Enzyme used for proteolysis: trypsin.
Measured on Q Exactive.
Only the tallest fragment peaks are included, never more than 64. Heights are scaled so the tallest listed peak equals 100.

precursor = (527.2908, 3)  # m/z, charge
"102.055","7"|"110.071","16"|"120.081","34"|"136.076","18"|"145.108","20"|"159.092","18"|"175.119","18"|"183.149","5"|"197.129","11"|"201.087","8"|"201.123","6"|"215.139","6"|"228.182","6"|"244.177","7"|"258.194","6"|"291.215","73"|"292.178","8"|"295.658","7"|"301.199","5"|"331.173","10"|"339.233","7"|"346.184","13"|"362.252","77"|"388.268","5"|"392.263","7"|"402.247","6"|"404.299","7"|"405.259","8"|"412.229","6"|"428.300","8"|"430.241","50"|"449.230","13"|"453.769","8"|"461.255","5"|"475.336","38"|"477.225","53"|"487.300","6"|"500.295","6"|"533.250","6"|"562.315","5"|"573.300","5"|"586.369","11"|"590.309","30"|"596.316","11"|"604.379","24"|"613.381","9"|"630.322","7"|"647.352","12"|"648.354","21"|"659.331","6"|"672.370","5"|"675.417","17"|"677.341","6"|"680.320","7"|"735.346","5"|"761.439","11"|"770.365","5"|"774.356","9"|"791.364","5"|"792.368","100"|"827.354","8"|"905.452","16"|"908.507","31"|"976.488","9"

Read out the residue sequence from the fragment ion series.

The precursor ion (m/z 527.2908, charge 3+) has a neutral mass of 1578.851 Da.

y series, C-terminal end first, starting from the mass of water plus a proton (19.018):
y1 291.215: +272.197 = K(+144.10)
y2 362.252: +71.037 = A
y3 475.336: +113.084 = L/I
y4 604.379: +129.043 = E
y5 675.417: +71.038 = A
Interval from the last y ion to the full peptide (MH+): 904.44 = a gap, left open

Start at 1.007 (a proton) and follow the b series from the N-terminus:
b2 346.184: +345.177 = a gap (could be N + S, after taking off the terminal +144.10, in either order)
b3 477.225: +131.041 = M
b4 590.309: +113.084 = L/I
b5 677.341: +87.032 = S
b6 792.368: +115.027 = D
b7 905.452: +113.084 = L/I
b8 976.488: +71.036 = A

Reading, N- to C-terminus: [345.177]MLSDLAELAK[iTRAQ4plex] (unresolved stretches are given as masses). Each L may be isoleucine.

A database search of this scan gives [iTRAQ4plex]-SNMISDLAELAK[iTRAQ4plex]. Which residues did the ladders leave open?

345.177 Da is [iTRAQ4plex]-SN, whose residues add up to 345.177.
The peptide's calculated mass is 1578.853 Da.

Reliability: 0.99
Assignments: 291.22 -> y1+, 362.25 -> y2+, 475.34 -> y3+, 604.38 -> y4+, 675.42 -> y5+, 346.18 -> b2+, 477.23 -> b3+, 590.31 -> b4+, 677.34 -> b5+, 792.37 -> b6+, 905.45 -> b7+, 976.49 -> b8+, 586.37 -> y4-H2O+, 659.33 -> b5-H2O+, 774.36 -> b6-H2O+, 449.23 -> a3+, 562.32 -> a4+, 201.09 -> int. AE, 201.12 -> int. IS, 102.06 -> imm. E, 145.11 -> tag ion